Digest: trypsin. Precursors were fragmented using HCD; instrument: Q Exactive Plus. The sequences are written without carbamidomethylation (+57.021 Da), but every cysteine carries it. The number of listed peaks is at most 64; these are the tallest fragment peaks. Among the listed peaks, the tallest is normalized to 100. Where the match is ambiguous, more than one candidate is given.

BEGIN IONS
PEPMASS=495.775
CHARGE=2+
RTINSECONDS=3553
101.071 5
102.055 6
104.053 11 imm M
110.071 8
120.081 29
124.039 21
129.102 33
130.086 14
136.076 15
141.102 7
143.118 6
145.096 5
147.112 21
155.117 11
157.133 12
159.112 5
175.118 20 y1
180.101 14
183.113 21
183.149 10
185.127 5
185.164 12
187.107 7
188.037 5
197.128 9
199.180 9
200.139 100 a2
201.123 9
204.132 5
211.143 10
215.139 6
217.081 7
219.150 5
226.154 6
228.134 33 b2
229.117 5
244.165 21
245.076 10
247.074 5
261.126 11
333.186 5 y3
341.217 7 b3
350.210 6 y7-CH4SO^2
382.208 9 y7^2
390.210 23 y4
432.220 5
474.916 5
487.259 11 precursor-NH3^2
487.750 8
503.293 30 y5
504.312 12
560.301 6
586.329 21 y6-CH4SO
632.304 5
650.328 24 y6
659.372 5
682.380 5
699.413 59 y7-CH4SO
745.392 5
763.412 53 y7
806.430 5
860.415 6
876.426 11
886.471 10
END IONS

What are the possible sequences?
NILM[Oxidation]LGGTR
P(correct): 99%
Alternative assignments: none

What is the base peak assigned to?
m/z 200.139 is a2: the first 2 residues (NI), charge 1+, minus CO.

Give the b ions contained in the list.
b2 and b3.